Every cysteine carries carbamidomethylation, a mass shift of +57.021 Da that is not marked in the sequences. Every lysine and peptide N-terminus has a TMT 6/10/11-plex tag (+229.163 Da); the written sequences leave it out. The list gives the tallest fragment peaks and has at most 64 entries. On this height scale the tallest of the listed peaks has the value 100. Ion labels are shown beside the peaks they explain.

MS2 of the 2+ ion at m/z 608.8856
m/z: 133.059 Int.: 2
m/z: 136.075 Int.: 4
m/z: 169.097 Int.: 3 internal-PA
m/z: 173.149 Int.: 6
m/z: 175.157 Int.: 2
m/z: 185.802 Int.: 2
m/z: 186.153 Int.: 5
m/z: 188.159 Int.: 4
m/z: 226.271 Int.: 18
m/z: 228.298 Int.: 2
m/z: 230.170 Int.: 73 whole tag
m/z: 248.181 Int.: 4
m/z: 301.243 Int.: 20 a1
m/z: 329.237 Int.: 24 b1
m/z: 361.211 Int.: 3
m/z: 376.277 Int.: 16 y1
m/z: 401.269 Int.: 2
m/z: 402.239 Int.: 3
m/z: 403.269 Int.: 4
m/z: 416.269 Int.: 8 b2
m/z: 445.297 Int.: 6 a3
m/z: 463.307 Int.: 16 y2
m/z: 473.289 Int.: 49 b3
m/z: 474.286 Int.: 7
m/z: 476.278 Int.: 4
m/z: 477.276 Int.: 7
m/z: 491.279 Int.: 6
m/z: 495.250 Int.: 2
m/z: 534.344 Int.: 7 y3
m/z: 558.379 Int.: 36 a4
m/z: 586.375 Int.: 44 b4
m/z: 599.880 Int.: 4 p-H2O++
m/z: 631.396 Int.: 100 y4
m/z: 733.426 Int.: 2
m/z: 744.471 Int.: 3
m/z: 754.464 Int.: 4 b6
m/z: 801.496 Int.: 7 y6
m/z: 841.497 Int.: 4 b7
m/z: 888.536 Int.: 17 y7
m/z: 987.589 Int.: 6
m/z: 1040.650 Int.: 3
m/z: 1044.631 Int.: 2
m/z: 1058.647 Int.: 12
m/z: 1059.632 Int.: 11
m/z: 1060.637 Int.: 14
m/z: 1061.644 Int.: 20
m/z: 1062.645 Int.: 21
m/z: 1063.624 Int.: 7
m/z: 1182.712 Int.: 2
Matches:
#1 VSGIPASK (confidence 99%)
PTMs: only the fixed ones
Mass error: -2.2 ppm
Explained intensity: 70%
Bonds covered: 7 of 7
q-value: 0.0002
Protein's organism: Homo sapiens
Measured neutral mass: 1215.757 Da
Residues whose order the peaks leave open: none

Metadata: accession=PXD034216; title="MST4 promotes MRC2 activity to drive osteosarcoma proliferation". Biological source: Homo sapiens. Sample details: strain: SaOS-2; material: osteosarcoma cells; tmt mix: MST4 overexpression and empty vector control, three replicates each. enzyme=trypsin. Measured on Orbitrap Fusion (HCD).